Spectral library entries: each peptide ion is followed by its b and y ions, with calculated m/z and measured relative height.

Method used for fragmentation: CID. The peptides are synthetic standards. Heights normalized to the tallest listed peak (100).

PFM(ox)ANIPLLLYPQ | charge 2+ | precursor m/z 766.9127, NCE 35
244.13, 31.2 (y2); 245.13, 3.3 (b2); 407.19, 34.4 (y3); 520.28, 4.9 (y4); 577.24, 4.9 (b5)
633.36, 21.3 (y5); 690.33, 86.9 (b6); 746.44, 26.2 (y6); 843.50, 100.0 (y7); 900.46, 18.0 (b8)
956.58, 4.9 (y8); 1013.55, 11.5 (b9); 1126.63, 47.5 (b10); 1289.70, 67.2 (b11); 1386.75, 4.9 (b12)

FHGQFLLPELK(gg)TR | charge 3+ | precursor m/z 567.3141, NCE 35
276.17, 2.0 (y2); 285.13, 2.0 (b2); 365.69, 5.0 (b6^2); 422.23, 10.0 (b7^2); 429.25, 100.0 (y6^2)
470.76, 1.0 (b8^2); 485.79, 8.0 (y7^2); 518.30, 8.0 (y3); 535.28, 2.0 (b9^2); 542.33, 1.0 (y8^2)
591.82, 2.0 (b10^2); 617.28, 2.0 (b5); 631.39, 5.0 (y4); 708.40, 6.0 (y11^2); 712.89, 8.0 (b11^2)
730.37, 12.0 (b6); 760.43, 3.0 (y5); 843.45, 31.0 (b7); 857.48, 29.0 (y6); 970.57, 1.0 (y7)

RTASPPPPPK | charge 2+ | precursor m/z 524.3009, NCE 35
244.17, 15.0 (y2); 257.14, 45.0 (b5^2); 258.16, 2.0 (b2); 305.67, 100.0 (b6^2); 329.19, 7.0 (b3)
341.22, 81.0 (y3); 354.20, 64.0 (b7^2); 402.72, 94.0 (b8^2); 416.23, 72.0 (b4); 438.27, 59.0 (y4)
446.25, 1.0 (y9^2); 451.25, 26.0 (b9^2); 513.28, 22.0 (b5); 535.32, 10.0 (y5); 610.33, 45.0 (b6)
632.38, 27.0 (y6); 707.38, 82.0 (b7); 719.41, 3.0 (y7); 790.45, 3.0 (y8); 804.44, 12.0 (b8)
891.49, 9.0 (y9)